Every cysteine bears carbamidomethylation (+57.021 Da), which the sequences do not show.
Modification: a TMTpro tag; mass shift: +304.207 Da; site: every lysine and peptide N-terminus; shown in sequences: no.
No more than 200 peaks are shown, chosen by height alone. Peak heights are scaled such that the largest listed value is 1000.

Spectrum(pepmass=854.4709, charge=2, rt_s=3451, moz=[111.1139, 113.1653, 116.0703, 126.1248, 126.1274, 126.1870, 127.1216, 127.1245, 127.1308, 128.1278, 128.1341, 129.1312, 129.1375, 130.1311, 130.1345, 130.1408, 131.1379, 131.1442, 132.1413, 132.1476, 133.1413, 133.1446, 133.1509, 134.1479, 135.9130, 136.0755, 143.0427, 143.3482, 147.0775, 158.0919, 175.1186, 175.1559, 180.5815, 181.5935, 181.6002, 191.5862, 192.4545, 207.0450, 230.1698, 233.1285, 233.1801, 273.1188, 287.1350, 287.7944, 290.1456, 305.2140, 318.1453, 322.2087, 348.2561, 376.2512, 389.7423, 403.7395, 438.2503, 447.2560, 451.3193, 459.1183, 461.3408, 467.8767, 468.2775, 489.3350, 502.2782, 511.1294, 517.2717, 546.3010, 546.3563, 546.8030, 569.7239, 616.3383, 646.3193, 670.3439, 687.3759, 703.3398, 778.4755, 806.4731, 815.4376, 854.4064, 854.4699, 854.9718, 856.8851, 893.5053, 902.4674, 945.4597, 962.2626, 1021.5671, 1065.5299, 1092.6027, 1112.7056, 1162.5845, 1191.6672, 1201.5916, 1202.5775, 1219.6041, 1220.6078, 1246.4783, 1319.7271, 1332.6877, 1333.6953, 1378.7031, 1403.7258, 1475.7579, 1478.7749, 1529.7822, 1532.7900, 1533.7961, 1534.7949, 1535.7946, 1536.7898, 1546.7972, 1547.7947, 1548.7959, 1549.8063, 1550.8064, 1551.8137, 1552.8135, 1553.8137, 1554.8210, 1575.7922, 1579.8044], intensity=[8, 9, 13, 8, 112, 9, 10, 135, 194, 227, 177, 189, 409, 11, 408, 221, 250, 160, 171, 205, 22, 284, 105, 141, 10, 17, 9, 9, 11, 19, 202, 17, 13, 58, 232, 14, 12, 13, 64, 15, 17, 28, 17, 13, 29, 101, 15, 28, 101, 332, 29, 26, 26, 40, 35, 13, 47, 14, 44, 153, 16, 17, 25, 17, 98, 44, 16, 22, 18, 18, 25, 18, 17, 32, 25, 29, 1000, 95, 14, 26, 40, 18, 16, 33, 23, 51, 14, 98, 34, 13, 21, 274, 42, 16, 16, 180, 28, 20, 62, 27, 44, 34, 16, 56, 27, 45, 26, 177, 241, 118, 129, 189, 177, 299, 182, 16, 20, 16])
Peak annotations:
175.1186  y1
290.1456  y2
517.2717  y4
616.3383  y5
687.3759  y6
815.4376  y7
902.4674  y8
1065.5299  y9
1162.5845  y10
1219.6041  y11
1332.6877  y12
376.2512  b1
489.3350  b2
546.3563  b3
806.4731  b5
893.5053  b6
1021.5671  b7
1092.6027  b8
1191.6672  b9
1319.7271  b10
158.0919  y1-NH3
273.1188  y2-NH3
1201.5916  y11-H2O
1202.5775  y11-NH3
348.2561  a1
461.3408  a2
778.4755  a5
854.4699  precursor²⁺
287.1350  int SQA
318.1453  int GPY
646.3193  int PYSQAV
136.0755  imm Y
305.2140  whole tag
126.1248  tag reporter
126.1274  tag reporter
127.1216  tag reporter
127.1245  tag reporter
127.1308  tag reporter
128.1278  tag reporter
128.1341  tag reporter
129.1312  tag reporter
129.1375  tag reporter
130.1311  tag reporter
130.1345  tag reporter
130.1408  tag reporter
131.1379  tag reporter
131.1442  tag reporter
132.1413  tag reporter
132.1476  tag reporter
133.1413  tag reporter
133.1446  tag reporter
133.1509  tag reporter
134.1479  tag reporter
854.9718  precursor²⁺ 13C
1220.6078  y11 13C
1333.6953  y12 13C
Top candidate: AIGPYSQAVQVDR
Probability correct: 0.99
PTMs: only the fixed ones; Formula: C69[13C]7H123N19[15N]2O23; Calculated mass: 1706.9276 Da; Precursor mass error: -0.2 ppm; Matched intensity: 69%; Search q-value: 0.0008; Protein match: 2-iminobutanoate/2-iminopropanoate deaminase (Rida, P52760); Location: 17-29; Species: Mus musculus; Precursor neutral mass: 1706.927 Da; Specificity: one end was not made by the enzyme; Order not fixed by the main ion series: none

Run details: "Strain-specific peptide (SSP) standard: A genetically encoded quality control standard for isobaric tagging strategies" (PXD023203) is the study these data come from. The sample material stems from Mus musculus. Sample conditions: material: liver; mixed channels: liver from 8 mouse strains (129S1/SvImJ, A/J, C57BL/6J, CAST/EiJ, NOD/ShiLtJ, NZO/HlLtJ, PWK/PhJ, WSB/EiJ). Enzyme: trypsin. Fragmentation by HCD; spectra measured on Orbitrap Eclipse.